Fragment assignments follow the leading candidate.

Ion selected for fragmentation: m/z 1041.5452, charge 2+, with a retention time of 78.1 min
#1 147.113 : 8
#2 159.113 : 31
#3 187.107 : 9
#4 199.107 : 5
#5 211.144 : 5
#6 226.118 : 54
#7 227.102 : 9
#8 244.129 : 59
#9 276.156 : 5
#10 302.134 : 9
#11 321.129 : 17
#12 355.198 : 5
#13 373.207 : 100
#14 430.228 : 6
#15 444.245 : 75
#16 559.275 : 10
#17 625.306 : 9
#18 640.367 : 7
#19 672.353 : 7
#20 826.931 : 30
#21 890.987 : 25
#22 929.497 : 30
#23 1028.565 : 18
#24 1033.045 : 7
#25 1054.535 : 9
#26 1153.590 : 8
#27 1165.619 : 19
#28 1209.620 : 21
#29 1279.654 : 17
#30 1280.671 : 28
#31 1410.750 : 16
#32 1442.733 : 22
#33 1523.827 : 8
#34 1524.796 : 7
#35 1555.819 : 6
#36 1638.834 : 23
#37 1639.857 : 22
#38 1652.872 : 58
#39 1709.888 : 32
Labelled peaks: 147.113: y1 | 276.156: y2 | 373.207: y3 | 444.245: y4 | 559.275: y5 | 672.353: y6 | 929.497: y9 | 1028.565: y10 | 1165.619: y11 | 1279.654: y12 | 1442.733: y13 | 1555.819: y14 | 1652.872: y15 | 826.931: y15 2+ | 890.987: y16 2+ | 187.107: b2 | 302.134: b3 | 430.228: b4 | 640.367: b6 | 1054.535: b9 | 1153.590: b10 | 1410.750: b13 | 1523.827: b14 | 1638.834: b15 | 1709.888: b16 | 355.198: y3-H2O | 159.113: a2 | 1033.045: precursor-NH3 2+ | 199.107: internal PE-CO | 211.144: internal PI | 227.102: internal PE | 244.129: internal DK | 625.306: internal PIYNH
Leading candidate: SVDKPIYNHVSGLIDAPEK - confident, 99%
Precursor mass error: -1.7 ppm
Explained intensity: 82%
Bond coverage: 15 of 18
Protein's organism: Chlamydomonas reinhardtii
Residues whose order the peaks leave open: S1-V2, S11-L13

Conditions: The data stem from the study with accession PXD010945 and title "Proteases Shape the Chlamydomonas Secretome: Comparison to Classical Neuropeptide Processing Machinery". Sample: Chlamydomonas reinhardtii. Digestion of the proteins employed trypsin. Instrument = Orbitrap Fusion.